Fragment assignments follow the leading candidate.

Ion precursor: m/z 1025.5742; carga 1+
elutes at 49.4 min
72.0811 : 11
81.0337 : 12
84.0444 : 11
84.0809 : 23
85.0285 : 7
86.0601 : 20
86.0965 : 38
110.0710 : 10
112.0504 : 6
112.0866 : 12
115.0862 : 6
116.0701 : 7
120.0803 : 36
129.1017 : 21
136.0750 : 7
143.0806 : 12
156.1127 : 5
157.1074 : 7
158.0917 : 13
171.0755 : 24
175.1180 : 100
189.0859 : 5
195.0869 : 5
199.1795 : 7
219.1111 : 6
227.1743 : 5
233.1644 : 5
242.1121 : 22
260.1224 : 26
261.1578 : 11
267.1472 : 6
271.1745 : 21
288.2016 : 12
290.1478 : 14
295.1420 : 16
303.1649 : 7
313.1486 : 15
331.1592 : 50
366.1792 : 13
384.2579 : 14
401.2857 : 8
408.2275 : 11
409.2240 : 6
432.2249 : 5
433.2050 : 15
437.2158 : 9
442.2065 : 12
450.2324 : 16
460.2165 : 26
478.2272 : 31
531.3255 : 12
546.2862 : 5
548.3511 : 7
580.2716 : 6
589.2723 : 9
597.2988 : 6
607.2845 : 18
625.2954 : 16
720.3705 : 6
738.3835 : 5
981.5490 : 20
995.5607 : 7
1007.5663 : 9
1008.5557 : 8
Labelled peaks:
175.12 y1 +R
288.20 y2 +L
401.29 y3 +L
548.35 y4 +F
189.09 b2 +ST
260.12 b3 +A
331.16 b4 +A
478.23 b5 +F
625.30 b6 +F
738.38 b7 +L
157.11 y1-H2O
531.33 y4-NH3
313.15 b4-H2O
460.22 b5-H2O
607.28 b6-H2O
720.37 b7-H2O
303.16 a4
450.23 a5
597.30 a6
1007.57 prec-H2O
115.09 internal-AA-CO
143.08 internal-AA
199.18 internal-LL-CO
219.11 internal-AF
227.17 internal-LL
233.16 internal-FL-CO
261.16 internal-FL
267.15 internal-FF-CO
290.15 internal-AAF
295.14 internal-FF
366.18 internal-AFF
408.23 internal-FFL
437.22 internal-AAFF
86.10 imm. L/I
112.09 imm. R-NH3
120.08 imm. F
Likeliest peptide: STAAFFLLR
Conf.: confident, 99%
Modified residues: none
Calculated mass: 1024.5706 Da
Mass error: -3.6 ppm
Share of listed intensity explained: 64%
Bonds covered: 7 of 8
Protein match: Glucose-6-phosphate exchanger SLC37A4 (SLC37A4, O43826)
Location: 407-415
Order not fixed by the main ion series: S1-T2

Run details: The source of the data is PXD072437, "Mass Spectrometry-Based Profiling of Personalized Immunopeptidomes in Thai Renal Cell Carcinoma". organism=Homo sapiens. Sample details: material: kidney tumour tissue; clinical group: renal cell carcinoma; extract: HLA class I immunopeptides (W6/32 immunoprecipitation); fraction: 8. Data were acquired on peptides that had not been treated with a protease. Instrument of acquisition: Q Exactive HF.